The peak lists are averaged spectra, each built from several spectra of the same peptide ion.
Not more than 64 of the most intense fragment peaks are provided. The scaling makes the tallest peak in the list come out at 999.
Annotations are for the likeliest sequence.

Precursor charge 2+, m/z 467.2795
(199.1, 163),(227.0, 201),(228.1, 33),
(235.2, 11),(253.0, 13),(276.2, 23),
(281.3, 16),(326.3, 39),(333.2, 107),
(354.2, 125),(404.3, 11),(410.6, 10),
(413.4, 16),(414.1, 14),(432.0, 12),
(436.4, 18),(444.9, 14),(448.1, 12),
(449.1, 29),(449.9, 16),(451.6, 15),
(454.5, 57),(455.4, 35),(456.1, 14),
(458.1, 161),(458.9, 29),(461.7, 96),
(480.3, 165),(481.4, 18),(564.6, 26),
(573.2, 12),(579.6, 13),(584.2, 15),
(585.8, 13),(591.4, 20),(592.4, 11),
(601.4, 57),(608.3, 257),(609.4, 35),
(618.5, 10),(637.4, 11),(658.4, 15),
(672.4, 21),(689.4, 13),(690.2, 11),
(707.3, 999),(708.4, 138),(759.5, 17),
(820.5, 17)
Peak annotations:
276.2 → y2 +TR
333.2 → y3 +G
480.3 → y4 +F
608.3 → y5 +Q
707.3 → y6 +V
354.2 → y6++
326.3 → b3 +LIV
454.5 → b4 +Q
601.4 → b5 +F
199.1 → a2
458.1 → precursor-H2O++
481.4 → y4 13C
609.4 → y5 13C
708.4 → y6 13C
Leading candidate: LIVQFGTR
Probability correct: 0.99
Alternatives: n/a
Calculated monoisotopic mass: 932.5444 Da | Share of listed intensity explained: 74% | Source protein: Tryptophan--tRNA ligase, cytoplasmic (wrs1, Q09692) | Protein positions: 30-37 | Residues whose order the peaks leave open: T7-R8

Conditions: In terms of species, the sample is from Schizosaccharomyces pombe. Frag. method: CID. The fragment scans are low resolution (about ±0.5 m/z).